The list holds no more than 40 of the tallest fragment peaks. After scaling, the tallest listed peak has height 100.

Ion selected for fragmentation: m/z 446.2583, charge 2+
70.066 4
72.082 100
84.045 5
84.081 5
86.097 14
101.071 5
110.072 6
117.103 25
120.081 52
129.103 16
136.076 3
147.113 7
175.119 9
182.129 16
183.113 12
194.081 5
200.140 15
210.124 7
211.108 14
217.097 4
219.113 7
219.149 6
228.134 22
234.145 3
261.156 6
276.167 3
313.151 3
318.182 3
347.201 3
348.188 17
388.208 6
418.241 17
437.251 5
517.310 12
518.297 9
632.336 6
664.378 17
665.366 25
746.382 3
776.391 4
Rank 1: QVFVATAR - very strong, 99%
Precursor error: +5.2 ppm
Neutral mass: 890.502 Da
Residues whose order the peaks leave open: Q1-V2, T6-A7
Marked peaks: 72.082 = V immonium; 120.081 = F immonium; 228.134 = b2; 664.378 = y6; 418.241 = y4; 200.140 = a2; 211.108 = b2-NH3; 517.310 = y5; 175.119 = y1; 210.124 = b2-H2O; 437.251 = prec-H2O^2; 101.071 = a1; 84.045 = Q-NH3 immonium; 318.182 = internal FVA; 347.201 = y3
Probably mixed in: VQFAVSNK (2+), giving 147.113 = y1; 261.156 = y2; 348.188 = y3; 518.297 = y5; 632.336 = b6; 665.366 = y6; 746.382 = b7

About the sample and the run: Digestion: trypsin. Fragmentation = HCD.